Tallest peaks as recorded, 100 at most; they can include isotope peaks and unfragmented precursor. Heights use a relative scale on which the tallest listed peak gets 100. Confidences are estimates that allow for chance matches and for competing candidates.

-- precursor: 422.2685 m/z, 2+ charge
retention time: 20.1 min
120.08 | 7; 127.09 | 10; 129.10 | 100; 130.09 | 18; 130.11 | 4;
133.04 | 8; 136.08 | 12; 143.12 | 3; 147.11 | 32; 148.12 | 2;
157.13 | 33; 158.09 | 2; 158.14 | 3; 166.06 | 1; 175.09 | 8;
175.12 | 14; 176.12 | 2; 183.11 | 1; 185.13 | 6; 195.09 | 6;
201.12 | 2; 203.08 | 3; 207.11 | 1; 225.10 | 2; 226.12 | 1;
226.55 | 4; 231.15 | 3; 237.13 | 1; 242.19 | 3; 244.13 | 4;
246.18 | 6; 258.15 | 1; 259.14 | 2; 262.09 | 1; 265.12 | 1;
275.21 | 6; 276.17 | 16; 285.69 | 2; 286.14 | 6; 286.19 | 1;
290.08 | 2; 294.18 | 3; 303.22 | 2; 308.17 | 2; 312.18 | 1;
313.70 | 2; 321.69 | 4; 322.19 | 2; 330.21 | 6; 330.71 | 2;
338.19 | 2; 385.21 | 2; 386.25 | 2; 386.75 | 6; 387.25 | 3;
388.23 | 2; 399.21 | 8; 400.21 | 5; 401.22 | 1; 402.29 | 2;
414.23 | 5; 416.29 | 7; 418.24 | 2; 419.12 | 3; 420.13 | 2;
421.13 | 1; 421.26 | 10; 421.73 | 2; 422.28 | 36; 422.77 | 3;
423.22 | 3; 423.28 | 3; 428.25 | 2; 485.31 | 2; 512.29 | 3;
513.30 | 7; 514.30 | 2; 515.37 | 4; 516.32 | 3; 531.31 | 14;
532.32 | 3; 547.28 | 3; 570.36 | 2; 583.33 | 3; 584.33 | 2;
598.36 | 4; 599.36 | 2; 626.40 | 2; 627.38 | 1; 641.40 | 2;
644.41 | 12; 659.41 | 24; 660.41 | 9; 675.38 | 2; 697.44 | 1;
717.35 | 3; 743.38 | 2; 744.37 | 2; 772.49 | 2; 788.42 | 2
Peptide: ALKDGIVK - almost certain, 99%
Calculated mass: 842.5226 Da
Mass error: -0.1 ppm
Share of listed intensity explained: 54%
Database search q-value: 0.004
Species: Fervidobacterium pennivorans
Interpreted peaks:
129.10  y1-H2O+
130.09  y1-NH3+
130.11  y1-H2O+ M+1
147.11  y1+
148.12  y1+ M+1
157.13  a2+
158.14  a2+ M+1
185.13  b2+
246.18  y2+
286.14  int DGI
321.69  y6-NH3++
322.19  y6-NH3++ M+1
330.21  y6++
330.71  y6++ M+1
385.21  int DGIV
386.75  y7++
387.25  y7++ M+1
414.23  int LKDG
416.29  y4+
428.25  b4+
513.30  y5-H2O+
514.30  y5-H2O+ M+1
531.31  y5+
532.32  y5+ M+1
570.36  a6+
598.36  b6+
599.36  b6+ M+1
641.40  y6-H2O+
659.41  y6+
660.41  y6+ M+1
772.49  y7+

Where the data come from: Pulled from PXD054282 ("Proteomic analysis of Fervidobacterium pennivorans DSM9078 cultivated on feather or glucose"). In terms of species, the sample is from Fervidobacterium pennivorans DSM 9078. The sample: strain: DSM 9078; genome: CP003260. Proteolytic enzyme: trypsin. Mass spectrometer used: Orbitrap Exploris 480.